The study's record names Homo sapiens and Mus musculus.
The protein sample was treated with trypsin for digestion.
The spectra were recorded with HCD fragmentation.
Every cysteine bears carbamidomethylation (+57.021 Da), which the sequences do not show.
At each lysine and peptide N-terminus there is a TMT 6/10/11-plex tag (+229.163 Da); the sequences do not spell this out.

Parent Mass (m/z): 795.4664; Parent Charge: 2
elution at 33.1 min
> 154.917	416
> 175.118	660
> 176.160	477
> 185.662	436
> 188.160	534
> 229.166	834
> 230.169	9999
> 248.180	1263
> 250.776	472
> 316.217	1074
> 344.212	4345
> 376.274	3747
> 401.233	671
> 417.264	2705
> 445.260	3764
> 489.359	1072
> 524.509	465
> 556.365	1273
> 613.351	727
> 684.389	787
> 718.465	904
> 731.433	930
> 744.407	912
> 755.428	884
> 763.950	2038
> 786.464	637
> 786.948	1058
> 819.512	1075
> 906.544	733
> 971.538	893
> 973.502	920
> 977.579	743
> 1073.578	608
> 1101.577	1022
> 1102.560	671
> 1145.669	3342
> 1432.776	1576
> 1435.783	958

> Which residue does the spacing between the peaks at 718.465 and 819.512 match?
The interval measures 101.047 and matches threonine (T), residue mass 101.048.

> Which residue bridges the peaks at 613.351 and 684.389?
Here the gap is 71.038, a match for alanine (A) with its residue mass of 71.037.

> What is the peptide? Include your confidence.
NTPAASTTQLK, 0.99

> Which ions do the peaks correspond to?
376.27 (y1 +K), 489.36 (y2 +L), 718.47 (y4 +TQ), 819.51 (y5 +T), 906.54 (y6 +S), 977.58 (y7 +A), 1145.67 (y9 +PA), 344.21 (b1 +N), 445.26 (b2 +T), 613.35 (b4 +PA), 684.39 (b5 +A), 1101.58 (b9), 316.22 (a1), 417.26 (a2), 1073.58 (a9), 786.46 (parent-H2O^2), 786.95 (parent-NH3^2), 230.17 (whole tag)

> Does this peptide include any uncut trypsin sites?
No missed cleavages.

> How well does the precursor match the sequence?
A theoretical m/z of 795.4668 puts the error at -0.5 ppm.

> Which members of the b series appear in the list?
b1, b2, b4, b5 and b9.